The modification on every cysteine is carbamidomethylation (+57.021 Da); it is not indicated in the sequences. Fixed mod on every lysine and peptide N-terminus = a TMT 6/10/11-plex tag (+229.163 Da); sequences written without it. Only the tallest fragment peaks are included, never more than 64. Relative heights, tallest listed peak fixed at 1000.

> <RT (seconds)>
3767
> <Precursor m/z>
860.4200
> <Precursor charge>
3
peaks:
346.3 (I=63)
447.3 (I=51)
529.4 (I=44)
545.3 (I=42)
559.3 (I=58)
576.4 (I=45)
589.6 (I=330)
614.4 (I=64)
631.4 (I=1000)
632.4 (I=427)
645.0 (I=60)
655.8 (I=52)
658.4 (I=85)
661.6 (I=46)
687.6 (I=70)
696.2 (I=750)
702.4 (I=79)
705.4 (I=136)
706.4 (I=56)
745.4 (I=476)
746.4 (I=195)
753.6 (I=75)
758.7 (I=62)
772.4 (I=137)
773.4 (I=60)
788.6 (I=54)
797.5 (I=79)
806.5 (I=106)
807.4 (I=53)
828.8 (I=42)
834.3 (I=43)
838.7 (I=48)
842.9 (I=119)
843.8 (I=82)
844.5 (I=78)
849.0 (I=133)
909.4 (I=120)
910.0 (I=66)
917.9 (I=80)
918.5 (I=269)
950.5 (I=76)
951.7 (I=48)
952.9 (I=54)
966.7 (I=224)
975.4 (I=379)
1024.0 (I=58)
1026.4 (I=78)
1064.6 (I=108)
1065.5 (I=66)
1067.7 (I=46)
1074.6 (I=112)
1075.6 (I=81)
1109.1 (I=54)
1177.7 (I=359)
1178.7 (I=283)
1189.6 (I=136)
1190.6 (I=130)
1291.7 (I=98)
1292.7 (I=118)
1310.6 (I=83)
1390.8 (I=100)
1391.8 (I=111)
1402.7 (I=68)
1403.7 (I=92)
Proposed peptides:
* STGTETGSNINVN[+0.9840]SELNPSTGNR | 70%
* STGTETGSNINVNSELN[+0.9840]PSTGNR | 20%
* STGTETGSNIN[+0.9840]VNSELNPSTGNR | 5%
Fragment annotation for the leading candidate: 346.3 is y3; 447.3 is y4; 576.4 is b4; 589.6 is b10^2; 614.4 is y6-NH3; 631.4 is y6; 632.4 is y6 M+1; 645.0 is y12^2; 696.2 is b12^2; 705.4 is b5; 706.4 is b5 M+1; 745.4 is y7; 746.4 is y7 M+1; 753.6 is b13^2; 758.7 is y14^2; 806.5 is b6; 807.4 is b6 M+1; 950.5 is b8; 951.7 is b8 M+1; 975.4 is b17^2; 1064.6 is b9; 1065.5 is b9 M+1; 1074.6 is y10; 1075.6 is y10 M+1; 1177.7 is b10; 1178.7 is b10 M+1; 1189.6 is y11; 1291.7 is b11; 1390.8 is b12; 1402.7 is y13

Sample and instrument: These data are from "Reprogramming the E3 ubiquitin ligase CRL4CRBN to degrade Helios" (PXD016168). This sample is of Homo sapiens origin. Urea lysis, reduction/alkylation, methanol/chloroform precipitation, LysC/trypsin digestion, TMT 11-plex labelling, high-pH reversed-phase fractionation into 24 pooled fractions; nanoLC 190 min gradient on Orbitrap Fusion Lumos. The proteins had been digested by trypsin. Instrument and fragmentation method: Orbitrap Fusion Lumos, CID. Low-resolution MS/MS; allow 0.5 m/z on fragment masses.